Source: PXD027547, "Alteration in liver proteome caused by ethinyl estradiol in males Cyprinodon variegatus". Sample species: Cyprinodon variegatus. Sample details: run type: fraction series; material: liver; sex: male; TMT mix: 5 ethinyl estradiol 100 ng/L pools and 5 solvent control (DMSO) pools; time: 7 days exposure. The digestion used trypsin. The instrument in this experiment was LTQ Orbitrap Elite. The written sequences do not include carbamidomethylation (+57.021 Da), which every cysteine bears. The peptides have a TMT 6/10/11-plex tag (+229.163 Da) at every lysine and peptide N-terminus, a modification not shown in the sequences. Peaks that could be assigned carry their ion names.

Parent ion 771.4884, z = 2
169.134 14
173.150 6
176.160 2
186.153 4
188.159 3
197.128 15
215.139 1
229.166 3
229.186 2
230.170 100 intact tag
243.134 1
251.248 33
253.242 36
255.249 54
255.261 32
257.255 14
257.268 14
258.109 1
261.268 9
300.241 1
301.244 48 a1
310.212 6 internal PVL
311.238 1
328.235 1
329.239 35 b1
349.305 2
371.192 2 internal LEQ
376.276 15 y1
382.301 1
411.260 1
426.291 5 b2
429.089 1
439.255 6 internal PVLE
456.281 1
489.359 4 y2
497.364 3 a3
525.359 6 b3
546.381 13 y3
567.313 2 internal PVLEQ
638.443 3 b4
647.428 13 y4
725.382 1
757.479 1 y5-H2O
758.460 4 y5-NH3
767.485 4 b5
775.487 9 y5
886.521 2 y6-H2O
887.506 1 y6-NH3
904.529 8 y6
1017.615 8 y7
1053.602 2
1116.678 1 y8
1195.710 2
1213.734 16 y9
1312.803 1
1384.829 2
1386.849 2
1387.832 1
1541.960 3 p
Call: VPVLEQTGIK - high, 99%
PTMs: only the fixed ones | Calculated mass: 1540.9594 Da | Mass error: +1.8 ppm | Share of listed intensity explained: 54% | Bonds covered: 9 of 9 | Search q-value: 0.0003 | Neutral mass: 1540.962 Da | Residues the ladder does not order: none